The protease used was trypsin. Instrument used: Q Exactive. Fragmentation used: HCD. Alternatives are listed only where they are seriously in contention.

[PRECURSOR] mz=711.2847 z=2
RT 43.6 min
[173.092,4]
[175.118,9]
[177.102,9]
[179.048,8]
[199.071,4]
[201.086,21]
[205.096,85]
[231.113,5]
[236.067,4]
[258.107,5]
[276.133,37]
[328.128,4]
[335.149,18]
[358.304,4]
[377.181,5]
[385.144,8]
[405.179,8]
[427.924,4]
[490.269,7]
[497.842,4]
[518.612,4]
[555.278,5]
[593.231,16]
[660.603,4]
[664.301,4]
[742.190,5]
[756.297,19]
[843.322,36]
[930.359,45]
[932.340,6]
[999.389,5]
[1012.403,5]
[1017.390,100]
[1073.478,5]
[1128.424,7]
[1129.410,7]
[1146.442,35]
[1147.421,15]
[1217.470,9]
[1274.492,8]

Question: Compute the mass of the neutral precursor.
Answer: 1420.555 Da, the result of (m/z minus 1.00728) times 2.

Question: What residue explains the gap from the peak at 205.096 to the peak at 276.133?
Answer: The two peaks differ by 71.037; this matches alanine (A), residue mass 71.037.

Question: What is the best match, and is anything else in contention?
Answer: FGAESSSYEEC[+57.0215]R (confidence 99%)

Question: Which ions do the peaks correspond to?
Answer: y1 at 175.118, y2 at 335.149, y4 at 593.231, y5 at 756.297, y6 at 843.322, y7 at 930.359, y8 at 1017.390, y9 at 1146.442, y10 at 1217.470, y11 at 1274.492, b2 at 205.096, b3 at 276.133, b4 at 405.179, y8-H2O at 999.389, y9-H2O at 1128.424, y9-NH3 at 1129.410, a2 at 177.102, a4 at 377.181, int AE-CO at 173.092, int AE at 201.086, int GAE at 258.107

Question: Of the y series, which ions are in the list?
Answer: y1, y2, y4, y5, y6, y7, y8, y9, y10 and y11.

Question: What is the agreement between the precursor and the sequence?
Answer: The calculated m/z comes out at 711.2855, for an error of -1.2 ppm.

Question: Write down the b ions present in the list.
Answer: b2, b3 and b4.

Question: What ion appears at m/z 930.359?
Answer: m/z 930.359 is labelled y7, which refers to the last 7 residues (SSYEECR), charge 1+.